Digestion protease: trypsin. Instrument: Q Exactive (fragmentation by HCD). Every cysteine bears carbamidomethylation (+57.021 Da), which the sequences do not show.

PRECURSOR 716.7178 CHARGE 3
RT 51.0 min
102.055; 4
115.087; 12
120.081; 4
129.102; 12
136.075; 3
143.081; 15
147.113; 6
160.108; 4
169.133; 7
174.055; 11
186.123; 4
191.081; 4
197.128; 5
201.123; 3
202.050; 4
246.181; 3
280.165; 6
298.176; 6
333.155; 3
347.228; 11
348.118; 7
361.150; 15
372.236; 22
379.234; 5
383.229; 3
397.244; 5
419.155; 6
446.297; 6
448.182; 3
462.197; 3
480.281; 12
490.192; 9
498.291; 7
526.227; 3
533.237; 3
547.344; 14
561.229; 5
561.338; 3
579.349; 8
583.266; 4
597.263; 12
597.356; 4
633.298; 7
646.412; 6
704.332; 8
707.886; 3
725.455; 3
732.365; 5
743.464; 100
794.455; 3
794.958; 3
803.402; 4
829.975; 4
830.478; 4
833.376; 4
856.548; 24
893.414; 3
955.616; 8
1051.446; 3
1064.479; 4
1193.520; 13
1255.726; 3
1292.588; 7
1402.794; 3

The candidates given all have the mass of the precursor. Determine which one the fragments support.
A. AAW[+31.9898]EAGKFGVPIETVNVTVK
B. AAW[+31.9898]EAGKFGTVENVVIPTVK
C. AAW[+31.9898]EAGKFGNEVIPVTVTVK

It's C: AAW[+31.9898]EAGKFGNEVIPVTVTVK. The b and y ions that match come to 13 for A, 12 for B and 23 for C.

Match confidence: strong
Peak annotations: 147.11 = y1 | 246.18 = y2 | 347.23 = y3 | 446.30 = y4 | 547.34 = y5 | 646.41 = y6 | 743.46 = y7 | 372.24 = y7^2 | 856.55 = y8 | 955.62 = y9 | 1255.73 = y12 | 1402.79 = y13 | 794.46 = y15^2 | 829.98 = y16^2 | 143.08 = b2 | 361.15 = b3 | 490.19 = b4 | 561.23 = b5 | 893.41 = b8 | 1064.48 = b10 | 1193.52 = b11 | 597.26 = b11^2 | 1292.59 = b12 | 129.10 = y1-H2O | 725.46 = y7-H2O | 115.09 = a2 | 333.16 = a3 | 462.20 = a4 | 533.24 = a5 | 169.13 = internal-PV-CO | 186.12 = internal-GK | 197.13 = internal-PV | 201.12 = internal-VT | 280.17 = internal-PVT-H2O | 298.18 = internal-PVT | 348.12 = internal-W[+31.9898]E | 397.24 = internal-PVTV | 419.16 = internal-AW[+31.9898]E | 448.18 = internal-FGNE | 498.29 = internal-PVTVT | 597.36 = internal-PVTVTV | 102.06 = immonium E | 120.08 = immonium F | 794.96 = y15^2 isotope | 830.48 = y16^2 isotope